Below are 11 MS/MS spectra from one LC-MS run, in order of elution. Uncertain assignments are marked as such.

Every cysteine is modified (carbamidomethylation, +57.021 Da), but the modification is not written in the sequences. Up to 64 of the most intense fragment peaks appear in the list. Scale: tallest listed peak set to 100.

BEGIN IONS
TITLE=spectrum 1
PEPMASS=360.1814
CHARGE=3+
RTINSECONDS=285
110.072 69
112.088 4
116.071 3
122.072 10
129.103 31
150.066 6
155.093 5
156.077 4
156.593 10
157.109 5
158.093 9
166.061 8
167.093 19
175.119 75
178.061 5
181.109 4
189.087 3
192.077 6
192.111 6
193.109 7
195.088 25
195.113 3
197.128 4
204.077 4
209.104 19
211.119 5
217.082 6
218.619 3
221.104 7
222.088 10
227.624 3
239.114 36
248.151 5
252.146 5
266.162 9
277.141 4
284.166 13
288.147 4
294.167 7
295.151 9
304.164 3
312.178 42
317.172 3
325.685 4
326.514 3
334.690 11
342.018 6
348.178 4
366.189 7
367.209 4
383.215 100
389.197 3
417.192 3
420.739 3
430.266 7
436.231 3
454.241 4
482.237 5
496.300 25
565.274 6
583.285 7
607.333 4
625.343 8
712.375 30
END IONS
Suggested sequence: RMEEETKR (low)
Explained peaks:
immonium R-NH3: 112.088
y1-H2O: 157.109
y1-NH3: 158.093
y1: 175.119
b3 2+: 209.104
b2: 288.147
a3: 389.197
b3: 417.192

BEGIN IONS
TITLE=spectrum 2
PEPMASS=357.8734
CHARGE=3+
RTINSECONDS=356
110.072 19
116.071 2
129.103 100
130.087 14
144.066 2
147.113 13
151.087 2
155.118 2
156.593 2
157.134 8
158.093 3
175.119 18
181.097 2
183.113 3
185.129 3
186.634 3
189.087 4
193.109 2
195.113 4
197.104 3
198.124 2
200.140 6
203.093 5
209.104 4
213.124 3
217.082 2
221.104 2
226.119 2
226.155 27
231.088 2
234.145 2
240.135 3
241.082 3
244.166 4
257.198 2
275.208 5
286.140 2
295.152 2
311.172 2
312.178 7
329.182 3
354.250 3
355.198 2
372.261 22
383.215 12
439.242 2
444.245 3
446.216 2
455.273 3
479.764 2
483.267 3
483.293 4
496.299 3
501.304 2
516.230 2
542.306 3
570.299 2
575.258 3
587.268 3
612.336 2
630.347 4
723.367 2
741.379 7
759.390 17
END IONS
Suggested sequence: LAKEEEPKK (high)
Modifications: none
Intensity explained: 55%
Species: Mus musculus
Residues whose order the peaks leave open: none
Explained peaks:
y1-H2O: 129.103
y1-NH3: 130.087
y1: 147.113
a2: 157.134
b2: 185.129
y3 2+: 186.634
b4-NH3 2+: 213.124
y2-H2O: 257.198
y2: 275.208
int(AKE-H2O): 311.172
int(AKE): 329.182
y3-H2O: 354.250
int(EPK): 355.198
y3: 372.261
y7 2+: 444.245
y8 2+: 479.764
y4-H2O: 483.293
y4: 501.304
int(KEEE): 516.230
y5-H2O: 612.336
y5: 630.347
y6-H2O: 741.379
y6: 759.390

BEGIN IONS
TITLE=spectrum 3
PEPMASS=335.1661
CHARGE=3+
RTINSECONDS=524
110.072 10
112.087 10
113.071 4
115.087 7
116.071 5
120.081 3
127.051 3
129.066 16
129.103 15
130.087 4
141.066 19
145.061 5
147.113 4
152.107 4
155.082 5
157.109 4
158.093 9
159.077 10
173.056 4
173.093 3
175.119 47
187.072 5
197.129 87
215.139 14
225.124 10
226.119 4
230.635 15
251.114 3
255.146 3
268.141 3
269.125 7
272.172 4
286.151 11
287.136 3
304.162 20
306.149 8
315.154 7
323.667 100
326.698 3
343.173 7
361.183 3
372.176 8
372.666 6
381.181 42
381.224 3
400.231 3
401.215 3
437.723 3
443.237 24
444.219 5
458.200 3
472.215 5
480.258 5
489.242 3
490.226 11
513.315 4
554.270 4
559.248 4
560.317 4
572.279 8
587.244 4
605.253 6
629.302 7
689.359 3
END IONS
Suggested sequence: ELDGERER (high)
Modifications: none
Intensity explained: 58%
Species: Mus musculus
Residues whose order the peaks leave open: G4-E5
Explained peaks:
immonium R-NH3: 112.087
int(DG-CO): 145.061
y1-H2O: 157.109
y1-NH3: 158.093
int(GE-CO): 159.077
int(DG): 173.056
y1: 175.119
int(GE): 187.072
a2: 215.139
b2-H2O: 225.124
y3 2+: 230.635
y2-H2O: 286.151
y2-NH3: 287.136
y2: 304.162
y5-NH3 2+: 315.154
y5 2+: 323.667
int(GER): 343.173
y6-H2O 2+: 372.176
y6-NH3 2+: 372.666
y6 2+: 381.181
y7 2+: 437.723
y3-NH3: 443.237
int(DGER): 458.200
int(GERE): 472.215
y4-NH3: 572.279
y5-NH3: 629.302

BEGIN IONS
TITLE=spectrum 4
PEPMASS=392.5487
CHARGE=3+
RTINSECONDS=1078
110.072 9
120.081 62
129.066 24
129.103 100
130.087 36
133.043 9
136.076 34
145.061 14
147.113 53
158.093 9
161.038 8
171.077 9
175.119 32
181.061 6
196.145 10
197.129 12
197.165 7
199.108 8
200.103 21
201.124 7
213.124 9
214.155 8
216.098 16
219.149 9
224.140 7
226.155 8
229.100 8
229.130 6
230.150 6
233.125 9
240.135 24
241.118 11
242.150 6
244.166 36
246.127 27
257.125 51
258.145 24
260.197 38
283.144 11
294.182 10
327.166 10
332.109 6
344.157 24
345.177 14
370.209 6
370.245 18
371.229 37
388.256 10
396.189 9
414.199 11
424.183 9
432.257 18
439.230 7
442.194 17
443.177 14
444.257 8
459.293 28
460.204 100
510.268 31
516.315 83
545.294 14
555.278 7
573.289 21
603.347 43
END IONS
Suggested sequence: KESDLSGAQIK (high)
Modifications: none
Intensity explained: 67%
Species: Mus musculus
Residues whose order the peaks leave open: K1-E2
Explained peaks:
int(GA): 129.066
y1-H2O: 129.103
y1-NH3: 130.087
int(SG): 145.061
y1: 147.113
int(AQ): 200.103
int(LS): 201.124
int(QI-CO): 214.155
int(SGA): 216.098
y4 2+: 230.150
b2-H2O: 240.135
b2-NH3: 241.118
int(QI): 242.150
int(GAQ): 257.125
b2: 258.145
y2: 260.197
b3-H2O: 327.166
int(ESD): 332.109
int(SGAQ): 344.157
b3: 345.177
int(GAQI): 370.209
y3-H2O: 370.245
y3-NH3: 371.229
y3: 388.256
b4-H2O: 442.194
b4-NH3: 443.177
y4: 459.293
b4: 460.204
y5: 516.315
a5: 545.294
b5-H2O: 555.278
b5: 573.289
y6: 603.347

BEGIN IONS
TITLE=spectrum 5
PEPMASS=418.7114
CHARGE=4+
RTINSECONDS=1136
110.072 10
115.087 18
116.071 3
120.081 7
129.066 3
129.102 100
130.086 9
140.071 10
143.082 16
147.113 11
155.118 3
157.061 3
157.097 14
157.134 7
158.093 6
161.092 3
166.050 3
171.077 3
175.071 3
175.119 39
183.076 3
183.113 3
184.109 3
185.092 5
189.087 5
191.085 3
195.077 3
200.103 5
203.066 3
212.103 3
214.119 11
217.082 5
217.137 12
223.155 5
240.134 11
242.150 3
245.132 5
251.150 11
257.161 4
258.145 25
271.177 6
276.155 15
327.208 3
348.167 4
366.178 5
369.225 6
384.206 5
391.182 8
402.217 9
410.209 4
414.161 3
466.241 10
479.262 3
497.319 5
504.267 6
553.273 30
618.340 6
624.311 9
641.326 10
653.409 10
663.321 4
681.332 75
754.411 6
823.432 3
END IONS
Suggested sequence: AAQTSDSEKIHLDEK (high)
Modifications: none
Intensity explained: 37%
Species: Mus musculus
Residues whose order the peaks leave open: Q3-K9
Explained peaks:
immonium H: 110.072
a2: 115.087
y1-H2O: 129.102
y1-NH3: 130.086
b2: 143.082
y1: 147.113
y2-H2O: 258.145
y2: 276.155
int(HLD): 366.178
y3: 391.182
int(IHLD): 479.262
y4: 504.267
y5: 641.326
y6: 754.411

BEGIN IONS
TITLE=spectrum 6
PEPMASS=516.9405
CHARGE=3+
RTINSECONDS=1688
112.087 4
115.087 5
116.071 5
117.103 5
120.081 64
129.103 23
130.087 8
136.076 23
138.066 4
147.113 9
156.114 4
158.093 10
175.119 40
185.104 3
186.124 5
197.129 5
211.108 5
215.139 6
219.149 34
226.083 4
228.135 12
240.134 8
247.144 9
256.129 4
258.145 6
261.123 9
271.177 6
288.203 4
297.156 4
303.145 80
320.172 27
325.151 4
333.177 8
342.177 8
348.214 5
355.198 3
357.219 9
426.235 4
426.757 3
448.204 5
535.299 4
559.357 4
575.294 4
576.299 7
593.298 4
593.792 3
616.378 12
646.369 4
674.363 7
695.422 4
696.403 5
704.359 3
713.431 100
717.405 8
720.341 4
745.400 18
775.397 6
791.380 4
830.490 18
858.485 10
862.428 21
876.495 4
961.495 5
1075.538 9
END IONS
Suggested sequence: FVVQNVSAQKDGEK (high)
Modifications: none
Intensity explained: 31%
Species: Mus musculus
Residues whose order the peaks leave open: F1-V2, V3-Q4, G12-E13
Explained peaks:
immonium F: 120.081
y1-H2O: 129.103
y1-NH3: 130.087
y1: 147.113
a2: 219.149
b2: 247.144
y2-H2O: 258.145
y3: 333.177
int(VQN): 342.177
y4: 448.204
y5: 576.299
y11-H2O 2+: 593.298
y11-NH3 2+: 593.792
y6: 704.359
y7: 775.397
y8: 862.428
y9: 961.495
y10: 1075.538
Looks chimeric with: YRPGTVALR (2+), giving y1 175.119, y2 288.203, b2 320.172, y5 559.357, b5 575.294, y6 616.378, b6 674.363, y7 713.431, b7 745.400, b8 858.485

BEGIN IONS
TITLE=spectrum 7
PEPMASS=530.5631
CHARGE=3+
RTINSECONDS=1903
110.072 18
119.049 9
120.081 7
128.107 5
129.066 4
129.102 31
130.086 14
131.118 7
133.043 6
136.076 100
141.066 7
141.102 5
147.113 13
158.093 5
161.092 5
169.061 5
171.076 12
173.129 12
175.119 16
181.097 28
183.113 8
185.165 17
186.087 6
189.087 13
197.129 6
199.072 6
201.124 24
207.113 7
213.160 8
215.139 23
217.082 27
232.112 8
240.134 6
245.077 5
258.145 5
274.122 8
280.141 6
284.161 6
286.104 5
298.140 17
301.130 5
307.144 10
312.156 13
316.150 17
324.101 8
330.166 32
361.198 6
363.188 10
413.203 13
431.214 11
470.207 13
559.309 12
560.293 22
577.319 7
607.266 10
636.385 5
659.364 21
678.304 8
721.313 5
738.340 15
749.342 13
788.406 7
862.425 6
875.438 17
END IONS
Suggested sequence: YCTSSELAAHYCK (high)
Modifications: only the fixed ones
Intensity explained: 37%
Species: Mus musculus
Residues whose order the peaks leave open: Y1-C2, T3-E6
Explained peaks:
immonium H: 110.072
y1-H2O: 129.102
y1-NH3: 130.086
immonium C(cam): 133.043
immonium Y: 136.076
y1: 147.113
int(AAH): 280.141
y2: 307.144
int(SEL-H2O): 312.156
b2: 324.101
int(SEL): 330.166
y3: 470.207
y4: 607.266
y5: 678.304
y6: 749.342
y7: 862.425

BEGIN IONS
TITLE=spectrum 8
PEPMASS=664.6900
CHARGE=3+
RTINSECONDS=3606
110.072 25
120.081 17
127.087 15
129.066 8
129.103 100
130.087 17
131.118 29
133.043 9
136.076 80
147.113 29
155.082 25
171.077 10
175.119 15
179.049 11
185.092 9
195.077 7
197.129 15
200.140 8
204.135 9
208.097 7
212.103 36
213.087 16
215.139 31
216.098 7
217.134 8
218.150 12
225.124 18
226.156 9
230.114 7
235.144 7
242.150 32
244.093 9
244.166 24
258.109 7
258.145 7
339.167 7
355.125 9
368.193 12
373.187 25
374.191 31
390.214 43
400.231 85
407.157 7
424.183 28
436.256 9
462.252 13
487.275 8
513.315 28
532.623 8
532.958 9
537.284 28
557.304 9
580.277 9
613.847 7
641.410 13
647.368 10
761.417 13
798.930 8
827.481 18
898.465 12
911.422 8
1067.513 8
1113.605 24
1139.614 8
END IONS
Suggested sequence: ELPGPGSQLGGTAGEKLPAGR (fairly high)
Modifications: none
Intensity explained: 26%
Species: Mus musculus
Residues whose order the peaks leave open: E1-Q8, G10-A13, G14-E15, P18-G20
Explained peaks:
y1: 175.119
int(GPG): 212.103
a2: 215.139
int(GGT): 216.098
b2-H2O: 225.124
int(GTA): 230.114
int(AGE): 258.109
y4: 400.231
y5: 513.315
y12 2+: 557.304
y13 2+: 613.847
y6: 641.410
y8: 827.481
y12: 1113.605

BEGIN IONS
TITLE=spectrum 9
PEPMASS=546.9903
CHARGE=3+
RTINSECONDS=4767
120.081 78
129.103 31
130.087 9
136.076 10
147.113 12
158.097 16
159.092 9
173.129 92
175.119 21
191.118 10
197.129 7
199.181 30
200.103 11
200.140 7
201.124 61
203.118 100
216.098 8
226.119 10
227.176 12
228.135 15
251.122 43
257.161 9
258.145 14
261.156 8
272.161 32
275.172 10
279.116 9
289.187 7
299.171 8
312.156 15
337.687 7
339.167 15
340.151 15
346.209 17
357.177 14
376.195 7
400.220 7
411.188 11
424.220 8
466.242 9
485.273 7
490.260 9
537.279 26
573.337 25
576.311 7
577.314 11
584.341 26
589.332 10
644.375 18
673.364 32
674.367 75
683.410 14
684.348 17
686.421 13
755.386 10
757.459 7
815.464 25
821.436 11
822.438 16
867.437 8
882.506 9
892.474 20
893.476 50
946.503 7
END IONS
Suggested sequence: KGDALVVAQLAGVQAAK (high)
Modifications: none
Intensity explained: 21%
Species: Mus musculus
Residues whose order the peaks leave open: K1-L5, A8-Q9, G12-Q14
Explained peaks:
y1-H2O: 129.103
y1-NH3: 130.087
y1: 147.113
y2-H2O: 200.140
y2-NH3: 201.124
y3-NH3: 272.161
y3: 289.187
y4-NH3: 400.220
b5: 485.273
y6: 573.337
b6: 584.341
y7: 644.375
b7: 683.410
y8: 757.459
b9: 882.506

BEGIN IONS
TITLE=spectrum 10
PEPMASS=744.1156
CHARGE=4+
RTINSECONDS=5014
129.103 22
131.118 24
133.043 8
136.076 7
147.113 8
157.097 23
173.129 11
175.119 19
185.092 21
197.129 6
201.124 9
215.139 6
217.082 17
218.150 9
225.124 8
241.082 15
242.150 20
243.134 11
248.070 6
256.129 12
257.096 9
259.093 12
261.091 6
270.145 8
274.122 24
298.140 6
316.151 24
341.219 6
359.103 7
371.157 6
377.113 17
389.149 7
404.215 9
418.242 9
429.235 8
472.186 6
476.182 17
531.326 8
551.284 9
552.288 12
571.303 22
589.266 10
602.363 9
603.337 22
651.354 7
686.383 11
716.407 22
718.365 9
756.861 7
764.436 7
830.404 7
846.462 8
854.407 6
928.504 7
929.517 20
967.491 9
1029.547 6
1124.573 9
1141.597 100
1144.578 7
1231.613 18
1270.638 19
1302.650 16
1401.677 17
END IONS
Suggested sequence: LSQLEEELEEEQNNSELLKDHYRK (fairly high)
Modifications: none
Intensity explained: 11%
Species: Mus musculus
Residues whose order the peaks leave open: L1-S2, Q3-L18, H21-R23
Explained peaks:
y1-H2O: 129.103
immonium Y: 136.076
y1: 147.113
a2: 173.129
b2: 201.124
y4: 603.337
y5: 718.365
y6: 846.462

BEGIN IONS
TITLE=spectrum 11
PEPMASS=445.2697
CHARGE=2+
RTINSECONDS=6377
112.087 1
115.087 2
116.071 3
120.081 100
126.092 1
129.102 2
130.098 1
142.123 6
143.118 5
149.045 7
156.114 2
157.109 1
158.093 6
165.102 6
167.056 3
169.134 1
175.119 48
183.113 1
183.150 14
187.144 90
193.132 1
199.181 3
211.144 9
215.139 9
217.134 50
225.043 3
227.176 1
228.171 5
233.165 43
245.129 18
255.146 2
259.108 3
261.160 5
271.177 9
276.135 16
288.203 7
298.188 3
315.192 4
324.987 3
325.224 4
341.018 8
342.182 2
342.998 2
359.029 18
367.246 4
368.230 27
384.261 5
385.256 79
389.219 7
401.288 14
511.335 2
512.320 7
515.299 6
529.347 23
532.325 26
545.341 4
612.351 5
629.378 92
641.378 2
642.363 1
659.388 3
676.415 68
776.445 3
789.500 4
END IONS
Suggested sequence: IFPFPIR (high)
Modifications: none
Intensity explained: 61%
Species: Mus musculus
Residues whose order the peaks leave open: none
Explained peaks:
immonium R-NH3: 112.087
immonium F: 120.081
y1-H2O: 157.109
y1-NH3: 158.093
y1: 175.119
int(PI-CO): 183.150
int(PI): 211.144
int(FP-CO): 217.134
a2: 233.165
int(FP): 245.129
b2: 261.160
y2-NH3: 271.177
y2: 288.203
y5 2+: 315.192
int(PFP): 342.182
y3-H2O: 367.246
y3-NH3: 368.230
y3: 385.256
y4-NH3: 515.299
y4: 532.325
y5-NH3: 612.351
y5: 629.378
y6: 776.445

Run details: Organism of origin: Mus musculus. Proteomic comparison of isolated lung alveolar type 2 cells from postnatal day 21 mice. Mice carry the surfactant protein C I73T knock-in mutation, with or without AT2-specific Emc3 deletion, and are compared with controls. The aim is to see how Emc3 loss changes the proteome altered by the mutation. Sample details: strain: C57BL/6J; material: isolated lung alveolar type 2 cells; genotype: Sftpc I73T knock-in with Emc3 deletion in AT2 cells (I73T/CreERT;Emc3 flox/flox). Cleaved with trypsin. Instrument used: Q Exactive HF. Fragmentation used: HCD.